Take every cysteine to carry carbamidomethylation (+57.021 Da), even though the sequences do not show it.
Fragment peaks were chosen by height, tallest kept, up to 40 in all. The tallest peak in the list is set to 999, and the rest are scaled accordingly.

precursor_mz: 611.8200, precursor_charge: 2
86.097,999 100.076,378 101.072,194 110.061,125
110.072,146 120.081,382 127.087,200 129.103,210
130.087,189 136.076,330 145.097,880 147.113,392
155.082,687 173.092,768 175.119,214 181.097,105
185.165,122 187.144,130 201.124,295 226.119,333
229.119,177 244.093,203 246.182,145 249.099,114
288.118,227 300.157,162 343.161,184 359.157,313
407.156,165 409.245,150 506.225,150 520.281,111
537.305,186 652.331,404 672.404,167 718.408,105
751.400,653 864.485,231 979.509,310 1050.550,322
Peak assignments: 147.113 [y1 +K] | 246.182 [y2 +V] | 409.245 [y3 +Y] | 537.305 [y4 +Q] | 652.331 [y5 +D] | 751.400 [y6 +V] | 864.485 [y7 +I] | 979.509 [y8 +D] | 1050.550 [y9 +A] | 173.092 [b2 +AT] | 359.157 [b4 +AD] | 129.103 [y1-H2O] | 130.087 [y1-NH3] | 520.281 [y4-NH3] | 155.082 [b2-H2O] | 226.119 [b3-H2O] | 145.097 [a2] | 201.124 [DI-CO internal] | 229.119 [DI internal] | 244.093 [DQ internal] | 288.118 [TAD internal] | 300.157 [ADI internal] | 343.161 [VDQ internal] | 407.156 [DQY internal] | 506.225 [VDQY internal] | 86.097 [imm. L/I] | 101.072 [imm. Q] | 136.076 [imm. Y]
Sequence: ATADIVDQYVK
How sure: 99%
Modifications: none
Chemical formula: C54H87N13O19
Theoretical neutral mass: 1221.6241 Da
Bonds covered: 9 of 10
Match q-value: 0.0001
Residues whose order the peaks leave open: A1-T2

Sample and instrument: Digestion was done with trypsin. MS/MS fragmentation: HCD.